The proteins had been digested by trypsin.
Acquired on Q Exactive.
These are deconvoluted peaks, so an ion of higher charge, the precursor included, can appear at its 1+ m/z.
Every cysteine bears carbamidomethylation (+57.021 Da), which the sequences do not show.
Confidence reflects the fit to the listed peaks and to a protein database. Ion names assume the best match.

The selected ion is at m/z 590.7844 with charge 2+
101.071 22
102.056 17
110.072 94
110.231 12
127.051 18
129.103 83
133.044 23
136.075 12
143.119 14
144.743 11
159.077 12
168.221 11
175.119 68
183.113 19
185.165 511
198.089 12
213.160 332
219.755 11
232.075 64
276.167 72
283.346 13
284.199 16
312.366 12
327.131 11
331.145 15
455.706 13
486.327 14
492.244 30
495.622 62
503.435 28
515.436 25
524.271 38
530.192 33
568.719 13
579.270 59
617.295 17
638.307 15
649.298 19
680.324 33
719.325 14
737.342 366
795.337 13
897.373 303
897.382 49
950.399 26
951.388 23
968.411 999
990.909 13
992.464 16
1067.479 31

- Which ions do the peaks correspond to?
  Imm-E 102.06
Imm-C(cam) 133.04
internal-GT 159.08
y1 175.12
a2 185.17
b2 213.16
internal-AC 232.08
y2 276.17
b3 284.20
internal-VAC 331.15
y4 492.24
y5 579.27
y6 680.32
y7-H2O 719.33
y7 737.34
y8 897.37
y9-H2O 950.40
y9-NH3 951.39
y9 968.41
y10 1067.48

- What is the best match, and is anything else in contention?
  IVACGTSSETR 99%

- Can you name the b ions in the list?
  b2 and b3.